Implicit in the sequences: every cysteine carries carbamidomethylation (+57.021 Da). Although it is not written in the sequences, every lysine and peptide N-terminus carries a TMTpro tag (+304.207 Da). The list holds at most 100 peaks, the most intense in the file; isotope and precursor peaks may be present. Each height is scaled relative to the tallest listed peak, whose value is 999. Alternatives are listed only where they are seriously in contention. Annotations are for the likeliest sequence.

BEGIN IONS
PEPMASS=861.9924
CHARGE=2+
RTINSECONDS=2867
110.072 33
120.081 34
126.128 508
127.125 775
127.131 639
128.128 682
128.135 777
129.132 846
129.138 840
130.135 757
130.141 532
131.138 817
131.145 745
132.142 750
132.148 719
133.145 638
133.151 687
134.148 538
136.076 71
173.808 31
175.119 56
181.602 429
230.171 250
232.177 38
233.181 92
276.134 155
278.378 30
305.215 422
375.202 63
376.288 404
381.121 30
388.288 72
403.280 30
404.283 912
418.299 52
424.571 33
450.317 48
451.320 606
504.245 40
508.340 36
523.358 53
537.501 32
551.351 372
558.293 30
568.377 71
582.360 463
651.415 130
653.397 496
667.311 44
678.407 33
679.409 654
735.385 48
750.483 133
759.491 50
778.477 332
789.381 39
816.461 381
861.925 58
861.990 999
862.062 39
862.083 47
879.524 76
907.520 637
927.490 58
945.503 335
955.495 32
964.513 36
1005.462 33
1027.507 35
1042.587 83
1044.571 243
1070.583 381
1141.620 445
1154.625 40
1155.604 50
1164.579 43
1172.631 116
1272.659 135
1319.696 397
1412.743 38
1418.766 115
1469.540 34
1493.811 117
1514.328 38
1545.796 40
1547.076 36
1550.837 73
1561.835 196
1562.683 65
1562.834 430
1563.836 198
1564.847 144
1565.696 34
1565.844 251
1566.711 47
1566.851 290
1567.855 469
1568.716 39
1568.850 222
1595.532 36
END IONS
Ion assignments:
| m/z | ion |
|---|---|
| 451.320 | y1 +K |
| 582.360 | y2 +M |
| 653.397 | y3 +A |
| 816.461 | y4 +Y |
| 945.503 | y5 +E |
| 1044.571 | y6 +V |
| 1172.631 | y7 +Q |
| 1319.696 | y8 +F |
| 404.283 | b1 +V |
| 551.351 | b2 +F |
| 679.409 | b3 +Q |
| 778.477 | b4 +V |
| 907.520 | b5 +E |
| 1070.583 | b6 +Y |
| 1141.620 | b7 +A |
| 1272.659 | b8 +M |
| 927.490 | y5-H2O |
| 1154.625 | y7-H2O |
| 1155.604 | y7-NH3 |
| 376.288 | a1 |
| 523.358 | a2 |
| 651.415 | a3 |
| 750.483 | a4 |
| 879.524 | a5 |
| 1042.587 | a6 |
| 861.990 | precursor²⁺ |
| 276.134 | int(FQ) |
| 375.202 | int(FQV) |
| 504.245 | int(FQVE) |
| 120.081 | immonium F |
| 136.076 | immonium Y |
| 305.215 | cleaved tag |
| 126.128 | reporter |
| 127.125 | reporter |
| 127.131 | reporter |
| 128.128 | reporter |
| 128.135 | reporter |
| 129.132 | reporter |
| 129.138 | reporter |
| 130.135 | reporter |
| 130.141 | reporter |
| 131.138 | reporter |
| 131.145 | reporter |
| 132.142 | reporter |
| 132.148 | reporter |
| 133.145 | reporter |
| 133.151 | reporter |
| 134.148 | reporter |
Best match: VFQVEYAMK
Conf.: very strong, 99%
Molecular formula: C68[13C]14H129N13[15N]4O20S | Intensity explained: 81% | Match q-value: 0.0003 | Observed mass: 1721.970 Da | Stretches of unproven order: none

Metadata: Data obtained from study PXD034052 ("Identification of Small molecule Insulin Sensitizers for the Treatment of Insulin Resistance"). The sample was prepared from Mus musculus. Conditions of this sample: multiplex: pooled TMTpro-16plex channels of mixed experimental conditions. Protein digestion was performed with trypsin. Setup: Orbitrap Eclipse, HCD.